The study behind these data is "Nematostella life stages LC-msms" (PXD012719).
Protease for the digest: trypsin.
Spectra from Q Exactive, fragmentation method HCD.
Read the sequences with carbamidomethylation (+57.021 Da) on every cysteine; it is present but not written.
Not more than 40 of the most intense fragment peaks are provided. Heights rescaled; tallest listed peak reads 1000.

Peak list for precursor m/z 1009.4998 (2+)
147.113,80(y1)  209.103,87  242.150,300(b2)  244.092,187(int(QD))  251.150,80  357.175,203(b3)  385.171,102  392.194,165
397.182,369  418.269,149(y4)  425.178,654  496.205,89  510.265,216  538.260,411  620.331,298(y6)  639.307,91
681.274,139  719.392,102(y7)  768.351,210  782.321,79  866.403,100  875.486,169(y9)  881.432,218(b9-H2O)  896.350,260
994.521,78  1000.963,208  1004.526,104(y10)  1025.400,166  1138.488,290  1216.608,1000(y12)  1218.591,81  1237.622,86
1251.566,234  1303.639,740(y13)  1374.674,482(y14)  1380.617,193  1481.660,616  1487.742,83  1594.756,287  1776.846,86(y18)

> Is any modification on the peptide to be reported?
Negative.

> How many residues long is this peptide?
Peptide length = 20 residues.

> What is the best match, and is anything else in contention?
LQDSSLASPDEGVVSDISAK
Est. probability: 0.99

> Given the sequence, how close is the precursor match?
The mass error is 0.0 ppm, as the calculated m/z is 1009.4998.

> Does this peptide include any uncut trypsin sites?
Zero.

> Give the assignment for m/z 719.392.
It is y7 at m/z 719.392: the last 7 residues (VSDISAK), charge 1+.

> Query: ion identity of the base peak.
Peak at m/z 1216.608, assigned y12: the last 12 residues (PDEGVVSDISAK), charge 1+.